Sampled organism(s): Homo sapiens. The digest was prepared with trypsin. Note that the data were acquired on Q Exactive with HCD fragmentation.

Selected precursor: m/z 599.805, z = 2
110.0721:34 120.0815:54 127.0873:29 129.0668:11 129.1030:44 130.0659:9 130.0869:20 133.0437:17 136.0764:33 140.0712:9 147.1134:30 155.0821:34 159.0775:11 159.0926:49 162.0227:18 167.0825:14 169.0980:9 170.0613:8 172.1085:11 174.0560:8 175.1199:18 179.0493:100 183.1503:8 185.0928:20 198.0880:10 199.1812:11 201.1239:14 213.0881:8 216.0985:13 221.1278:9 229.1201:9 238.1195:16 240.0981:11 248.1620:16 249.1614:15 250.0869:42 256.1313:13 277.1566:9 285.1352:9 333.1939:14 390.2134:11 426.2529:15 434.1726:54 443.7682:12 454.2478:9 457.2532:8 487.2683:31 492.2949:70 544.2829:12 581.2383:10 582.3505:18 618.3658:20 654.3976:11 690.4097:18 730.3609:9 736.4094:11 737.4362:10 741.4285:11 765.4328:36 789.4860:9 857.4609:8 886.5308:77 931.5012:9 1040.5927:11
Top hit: KYLAAAFPSAC[Carbamidomethyl] [moderate]
Measured neutral mass: 1197.595 Da
Labelled peaks: [(179.0493, "y1"), (434.1726, "y4"), (120.0815, "Imm-F"), (250.0869, "y2"), (765.4328, "b7"), (136.0764, "Imm-Y"), (618.3658, "b6"), (133.0437, "Imm-C(cam)"), (238.1195, "int PSA-H2O"), (256.1313, "int PSA"), (737.4362, "a7"), (581.2383, "y5"), (931.5012, "b9-H2O")]